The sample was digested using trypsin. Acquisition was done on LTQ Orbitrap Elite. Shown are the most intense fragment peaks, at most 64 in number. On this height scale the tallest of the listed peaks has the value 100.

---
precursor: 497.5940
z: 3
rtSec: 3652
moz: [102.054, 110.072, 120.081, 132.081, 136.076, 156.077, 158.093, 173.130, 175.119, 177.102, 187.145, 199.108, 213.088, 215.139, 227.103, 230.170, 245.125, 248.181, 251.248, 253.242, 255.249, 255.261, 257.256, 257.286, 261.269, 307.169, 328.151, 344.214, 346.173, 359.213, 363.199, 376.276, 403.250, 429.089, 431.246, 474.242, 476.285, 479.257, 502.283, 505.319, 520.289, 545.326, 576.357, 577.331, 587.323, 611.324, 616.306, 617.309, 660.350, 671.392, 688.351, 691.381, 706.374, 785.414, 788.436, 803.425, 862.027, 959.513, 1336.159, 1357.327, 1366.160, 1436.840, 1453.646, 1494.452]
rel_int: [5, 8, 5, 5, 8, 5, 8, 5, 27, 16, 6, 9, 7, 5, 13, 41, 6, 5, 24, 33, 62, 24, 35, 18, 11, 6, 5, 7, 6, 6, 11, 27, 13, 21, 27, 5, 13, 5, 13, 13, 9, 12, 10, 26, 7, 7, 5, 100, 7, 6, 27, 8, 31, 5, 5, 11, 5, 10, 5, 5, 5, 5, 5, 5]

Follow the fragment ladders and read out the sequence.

Converting the precursor at m/z 497.5940 (3+) to neutral mass gives 1489.760 Da.

In the y series, reading runs from the C-terminus and begins at water plus a proton (19.018):
y1 175.119: +156.101 = R
y3 363.199: +188.080 = a gap that could be G + M, or S + T
y4 476.285: +113.086 = L/I
y5 577.331: +101.046 = T
y6 706.374: +129.043 = E
y7 803.425: +97.051 = P
From the final y ion to the whole peptide (MH+): 687.34 = an unassigned stretch

The b ions, taken from the N-terminus, build up from a proton (1.007):
b1 344.214: +343.207 = N with the terminal +229.16
b2 431.246: +87.032 = S
b3 502.283: +71.037 = A
b4 617.309: +115.026 = D
b5 688.351: +71.042 = A

The steps fix [TMT6plex]-NSADAPETL[gap 188.080]R, where a mass stands for residues that they leave open. L stands for leucine or isoleucine, which have the same mass.

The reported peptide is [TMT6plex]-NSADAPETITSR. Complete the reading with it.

188.080 Da is TS, whose residues add up to 188.080.
The whole peptide comes to 1489.758 Da, against 1489.760 measured.

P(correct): 0.99
Fragment assignments: [(175.12, "y1"), (363.20, "y3"), (476.29, "y4"), (577.33, "y5"), (706.37, "y6"), (803.43, "y7"), (344.21, "b1"), (431.25, "b2"), (502.28, "b3"), (617.31, "b4"), (688.35, "b5"), (158.09, "y1-NH3"), (245.13, "y2-NH3"), (346.17, "y3-NH3"), (403.25, "a2"), (660.35, "a5"), (328.15, "int. PET"), (102.05, "Imm-E"), (230.17, "intact tag")]